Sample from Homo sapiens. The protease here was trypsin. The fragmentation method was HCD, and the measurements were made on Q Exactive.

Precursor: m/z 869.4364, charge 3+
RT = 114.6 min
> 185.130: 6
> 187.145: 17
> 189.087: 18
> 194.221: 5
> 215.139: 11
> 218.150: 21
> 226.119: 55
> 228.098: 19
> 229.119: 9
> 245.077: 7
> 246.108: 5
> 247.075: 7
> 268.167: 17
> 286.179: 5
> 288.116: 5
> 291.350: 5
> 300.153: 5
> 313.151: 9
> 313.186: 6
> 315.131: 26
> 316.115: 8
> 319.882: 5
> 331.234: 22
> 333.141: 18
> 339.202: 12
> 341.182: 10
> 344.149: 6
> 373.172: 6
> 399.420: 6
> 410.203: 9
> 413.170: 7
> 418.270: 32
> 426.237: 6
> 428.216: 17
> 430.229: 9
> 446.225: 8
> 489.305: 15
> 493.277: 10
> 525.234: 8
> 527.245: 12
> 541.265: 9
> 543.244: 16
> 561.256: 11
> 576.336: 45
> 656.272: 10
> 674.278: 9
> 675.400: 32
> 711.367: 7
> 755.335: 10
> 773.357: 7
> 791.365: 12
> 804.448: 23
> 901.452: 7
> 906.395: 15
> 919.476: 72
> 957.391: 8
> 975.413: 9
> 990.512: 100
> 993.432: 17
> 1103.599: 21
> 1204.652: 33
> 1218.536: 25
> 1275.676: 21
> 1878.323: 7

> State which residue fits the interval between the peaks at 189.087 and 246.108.
Observed difference: 57.021. Matching residue: glycine (G). Residue mass: 57.021.

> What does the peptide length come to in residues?
The peptide is 26 residues long.

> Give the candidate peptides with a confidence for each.
STGSIDMVDSPQLATLADEVSASLAK (prob. 0.99)

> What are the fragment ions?
internal-LA at 185.130; internal-TL-CO at 187.145; b2+ at 189.087; internal-TL at 215.139; y2+ at 218.150; internal-PQ at 226.119; b3-H2O+ at 228.098; internal-ID at 229.119; internal-DE at 245.077; b3+ at 246.108; internal-DM at 247.075; internal-LAT-H2O at 268.167; internal-LAT at 286.179; internal-SPQ at 313.151; internal-QLA at 313.186; b4-H2O+ at 315.131; internal-ADE at 316.115; y3+ at 331.234; b4+ at 333.141; internal-PQL at 339.202; internal-GSID at 373.172; y4+ at 418.270; internal-SPQL at 426.237; b5-H2O+ at 428.216; b5+ at 446.225; y5+ at 489.305; b6-H2O+ at 543.244; b6+ at 561.256; y6+ at 576.336; b7-H2O+ at 674.278; y7+ at 675.400; b8-H2O+ at 773.357; b8+ at 791.365; y8+ at 804.448; b9+ at 906.395; y9+ at 919.476; b10-H2O+ at 975.413; y10+ at 990.512; b10+ at 993.432; y11+ at 1103.599; y12+ at 1204.652; b12+ at 1218.536; y13+ at 1275.676

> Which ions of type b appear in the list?
b2, b3, b4, b5, b6, b8, b9, b10 and b12.

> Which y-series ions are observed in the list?
y2, y3, y4, y5, y6, y7, y8, y9, y10, y11, y12 and y13.

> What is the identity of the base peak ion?
The m/z 990.512 peak is y10+, meaning the last 10 residues (ADEVSASLAK), charge 1+.